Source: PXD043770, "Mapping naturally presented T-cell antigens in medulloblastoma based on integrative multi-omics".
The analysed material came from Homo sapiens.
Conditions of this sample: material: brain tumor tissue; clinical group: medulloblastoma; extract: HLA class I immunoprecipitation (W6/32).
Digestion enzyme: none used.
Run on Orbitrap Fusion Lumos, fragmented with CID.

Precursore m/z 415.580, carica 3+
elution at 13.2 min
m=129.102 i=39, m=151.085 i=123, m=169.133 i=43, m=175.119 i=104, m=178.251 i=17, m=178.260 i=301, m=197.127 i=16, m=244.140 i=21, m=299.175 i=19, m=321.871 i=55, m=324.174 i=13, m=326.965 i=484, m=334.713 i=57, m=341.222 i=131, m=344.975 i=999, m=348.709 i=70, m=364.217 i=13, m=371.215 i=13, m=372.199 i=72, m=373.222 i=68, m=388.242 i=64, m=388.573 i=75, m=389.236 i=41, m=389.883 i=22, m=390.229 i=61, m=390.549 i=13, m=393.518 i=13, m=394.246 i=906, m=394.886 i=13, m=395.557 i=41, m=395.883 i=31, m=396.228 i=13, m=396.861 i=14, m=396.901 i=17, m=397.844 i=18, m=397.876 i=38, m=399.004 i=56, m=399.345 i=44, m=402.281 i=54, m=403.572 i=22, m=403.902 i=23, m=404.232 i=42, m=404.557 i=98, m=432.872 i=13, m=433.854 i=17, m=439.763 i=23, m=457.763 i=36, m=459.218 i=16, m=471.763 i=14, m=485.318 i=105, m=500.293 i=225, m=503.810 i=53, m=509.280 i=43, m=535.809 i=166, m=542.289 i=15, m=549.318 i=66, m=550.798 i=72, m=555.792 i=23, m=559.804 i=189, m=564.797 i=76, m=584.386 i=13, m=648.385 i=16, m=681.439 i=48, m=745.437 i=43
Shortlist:
- RSQKPVM(ox)VKR (confidence 0.99)
PTMs: oxidation on M7; Molecular formula: C52H97N19O14S; Cleavages seen: 8 of 9; Precursor neutral mass: 1243.718 Da; Residues the ladder does not order: R1-S2
Peak annotations: y1 (175.119) | b2 (244.140) | b5^2+ (299.175) | y6-CH4SO^2+ (341.222) | b6^2+ (348.709) | b3 (372.199) | y6^2+ (373.222) | precursor-CH4SO^3+ (394.246) | y3 (402.281) | b8^2+ (471.763) | y4-CH4SO (485.318) | b4 (500.293) | b9^2+ (535.809) | y4 (549.318) | y5-CH4SO (584.386) | y5 (648.385) | y6-CH4SO (681.439) | y6 (745.437)